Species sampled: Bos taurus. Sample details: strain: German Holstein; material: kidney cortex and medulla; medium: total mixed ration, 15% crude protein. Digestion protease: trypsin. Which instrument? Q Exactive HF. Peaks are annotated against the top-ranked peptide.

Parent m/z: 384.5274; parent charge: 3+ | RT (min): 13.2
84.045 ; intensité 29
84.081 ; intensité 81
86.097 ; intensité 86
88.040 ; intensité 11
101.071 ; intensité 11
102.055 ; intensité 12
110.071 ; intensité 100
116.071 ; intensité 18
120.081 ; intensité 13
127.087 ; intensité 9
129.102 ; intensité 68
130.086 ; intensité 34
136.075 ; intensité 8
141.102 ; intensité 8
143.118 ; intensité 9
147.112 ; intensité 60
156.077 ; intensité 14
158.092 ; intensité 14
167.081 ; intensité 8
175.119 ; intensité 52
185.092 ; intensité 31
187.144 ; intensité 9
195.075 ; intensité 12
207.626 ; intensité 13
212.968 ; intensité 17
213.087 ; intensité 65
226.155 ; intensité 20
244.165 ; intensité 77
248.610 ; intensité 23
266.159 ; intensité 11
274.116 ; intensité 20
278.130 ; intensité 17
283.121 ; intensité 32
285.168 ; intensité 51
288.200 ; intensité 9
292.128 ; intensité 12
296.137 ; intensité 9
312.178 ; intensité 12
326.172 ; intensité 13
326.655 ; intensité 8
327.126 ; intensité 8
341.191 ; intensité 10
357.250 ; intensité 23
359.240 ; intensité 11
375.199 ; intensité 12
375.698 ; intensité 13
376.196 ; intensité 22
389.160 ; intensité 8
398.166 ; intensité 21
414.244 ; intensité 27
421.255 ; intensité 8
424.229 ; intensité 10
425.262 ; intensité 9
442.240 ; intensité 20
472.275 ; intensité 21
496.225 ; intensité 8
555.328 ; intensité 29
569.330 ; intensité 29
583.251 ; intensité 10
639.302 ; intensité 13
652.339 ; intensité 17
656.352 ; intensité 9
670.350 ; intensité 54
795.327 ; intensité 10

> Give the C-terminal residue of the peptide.
K, that is, lysine.

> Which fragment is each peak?
84.081 imm K-NH3; 86.097 imm L/I; 88.040 imm D; 110.071 imm H; 129.102 y(1)-H2O; 130.086 y(1)-NH3; 147.112 y(1); 167.081 int SP-H2O; 185.092 int SP; 213.087 int PD; 226.155 y(2)-H2O; 244.165 y(2); 248.610 b(4)(2+); 266.159 b(2); 283.121 b(5)-H2O(2+); 285.168 y(5)(2+); 292.128 b(5)(2+); 326.172 int PDL; 357.250 y(3); 389.160 b(7)-H2O(2+); 398.166 b(7)(2+); 472.275 y(4); 569.330 y(5); 583.251 b(5); 795.327 b(7)

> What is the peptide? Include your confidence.
HKDDSPDLPK (very high, 99%)

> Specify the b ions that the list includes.
b2, b4, b5 and b7.

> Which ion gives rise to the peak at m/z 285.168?
The peak at m/z 285.168 is assigned to y(5)(2+), which represents the last 5 residues (PDLPK), charge 2+.

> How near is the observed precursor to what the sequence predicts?
The m/z should be 384.5279 in theory, so the error is -1.3 ppm.

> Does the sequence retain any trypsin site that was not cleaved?
Yes, 1; the enzyme did not cut after K2.